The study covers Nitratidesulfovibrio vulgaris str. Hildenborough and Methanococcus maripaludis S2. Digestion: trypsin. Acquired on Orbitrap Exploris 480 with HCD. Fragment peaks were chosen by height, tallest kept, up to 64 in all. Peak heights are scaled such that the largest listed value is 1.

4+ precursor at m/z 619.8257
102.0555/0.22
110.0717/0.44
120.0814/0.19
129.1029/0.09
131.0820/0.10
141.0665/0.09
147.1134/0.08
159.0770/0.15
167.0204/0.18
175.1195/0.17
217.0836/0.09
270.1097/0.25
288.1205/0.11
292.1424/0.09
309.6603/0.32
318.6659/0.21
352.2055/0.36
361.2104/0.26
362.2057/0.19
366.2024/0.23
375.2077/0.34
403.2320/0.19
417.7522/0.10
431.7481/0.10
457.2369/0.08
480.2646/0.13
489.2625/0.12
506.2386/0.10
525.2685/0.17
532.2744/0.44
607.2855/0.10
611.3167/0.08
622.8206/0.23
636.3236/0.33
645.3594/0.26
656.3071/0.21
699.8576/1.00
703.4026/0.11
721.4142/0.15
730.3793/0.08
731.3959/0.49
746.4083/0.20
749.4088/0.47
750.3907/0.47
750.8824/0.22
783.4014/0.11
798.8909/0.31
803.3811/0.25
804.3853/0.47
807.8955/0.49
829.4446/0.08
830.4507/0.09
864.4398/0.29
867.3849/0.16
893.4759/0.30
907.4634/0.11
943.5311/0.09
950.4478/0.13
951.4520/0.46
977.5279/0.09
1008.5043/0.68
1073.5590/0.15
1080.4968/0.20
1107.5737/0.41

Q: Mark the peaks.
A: [(175.1195, "y1+ +R"), (403.2320, "y3+ +VE"), (532.2744, "y4+ +E"), (645.3594, "y5+ +I"), (746.4083, "y6+ +T"), (893.4759, "y7+ +F"), (1008.5043, "y8+ +D"), (1107.5737, "y9+ +V"), (622.8206, "y10++ +H"), (699.8576, "y12++ +PG"), (807.8955, "y14++ +DT"), (864.4398, "y15++ +I"), (636.3236, "b5+"), (318.6659, "b5++"), (749.4088, "b6+ +I"), (375.2077, "b6++"), (431.7481, "b7++ +I"), (977.5279, "b8+ +D"), (489.2625, "b8++"), (457.2369, "b12+++"), (611.3167, "b16+++"), (798.8909, "y14-H2O++"), (309.6603, "b5-H2O++"), (731.3959, "b6-H2O+"), (366.2024, "b6-H2O++"), (783.4014, "b14-H2O++"), (907.4634, "b16-H2O++"), (102.0555, "a1+"), (721.4142, "a6+"), (217.0836, "internal-DT"), (292.1424, "internal-PGH"), (506.2386, "internal-PGHVD"), (110.0717, "Imm-H"), (120.0814, "Imm-F")]

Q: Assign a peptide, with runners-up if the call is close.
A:
1) EHRVNIIDTPGHVDFTIEVER [high, 99%]
Apparently also in the isolation window: ASEFFMYSQK (2+, m/z 619.29): y1+ 147.1134, b2+ 159.0770, b3+ 288.1205, y3+ 362.2057, y4+ 525.2685, y5+ 656.3071, y6+ 803.3811, y7+ 950.4478